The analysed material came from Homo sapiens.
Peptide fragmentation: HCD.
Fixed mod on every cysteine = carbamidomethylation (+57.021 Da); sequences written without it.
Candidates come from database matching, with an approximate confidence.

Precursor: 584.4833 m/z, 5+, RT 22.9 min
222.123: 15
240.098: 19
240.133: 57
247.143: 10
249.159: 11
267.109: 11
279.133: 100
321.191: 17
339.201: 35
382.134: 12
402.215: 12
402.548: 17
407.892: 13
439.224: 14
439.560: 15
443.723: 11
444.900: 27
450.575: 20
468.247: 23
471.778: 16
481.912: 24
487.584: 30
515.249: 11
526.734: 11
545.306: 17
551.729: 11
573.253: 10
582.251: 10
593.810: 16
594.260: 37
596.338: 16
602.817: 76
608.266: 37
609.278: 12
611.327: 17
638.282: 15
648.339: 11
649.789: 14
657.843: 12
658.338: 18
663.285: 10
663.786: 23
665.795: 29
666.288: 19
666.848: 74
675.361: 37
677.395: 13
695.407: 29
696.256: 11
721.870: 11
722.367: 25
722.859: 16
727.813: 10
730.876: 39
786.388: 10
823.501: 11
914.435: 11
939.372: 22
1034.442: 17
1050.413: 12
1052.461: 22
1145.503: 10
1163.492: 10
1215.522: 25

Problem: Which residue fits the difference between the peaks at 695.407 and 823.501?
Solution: The two peaks differ by 128.094; this matches lysine (K), residue mass 128.095.

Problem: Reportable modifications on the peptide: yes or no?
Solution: Yes, cyclisation to pyroglutamate on the N-terminus.

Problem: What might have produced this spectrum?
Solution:
1. [Gln->pyro-Glu]-QKVEKVKHEDQQQGEDEHQDKIYP [firm, 99%]

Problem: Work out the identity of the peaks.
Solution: y2+ at 279.133 | y8++ at 515.249 | y11++ at 665.795 | b2+ at 240.133 | b3+ at 339.201 | b4+ at 468.247 | b5+ at 596.338 | b6+ at 695.407 | b7+ at 823.501 | b9++ at 545.306 | b10++ at 602.817 | b10+++ at 402.215 | b11++ at 666.848 | b11+++ at 444.900 | b12++ at 730.876 | b12+++ at 487.584 | b2-H2O+ at 222.123 | b3-H2O+ at 321.191 | b6-H2O+ at 677.395 | b8-H2O++ at 471.778 | b10-H2O++ at 593.810 | b11-H2O++ at 657.843 | b11-NH3++ at 658.338 | b12-H2O++ at 721.870 | b12-NH3++ at 722.367 | b13-NH3++ at 786.388 | internal HE at 267.109 | internal HED at 382.134 | b10+++ iso1 at 402.548

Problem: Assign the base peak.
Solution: The peak at m/z 279.133 belongs to y2+, i.e. the last 2 residues (YP), charge 1+.

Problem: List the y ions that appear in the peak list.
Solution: y2, y8 and y11.

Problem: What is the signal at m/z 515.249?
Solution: The signal at m/z 515.249 corresponds to y8++, namely the last 8 residues (EHQDKIYP), charge 2+.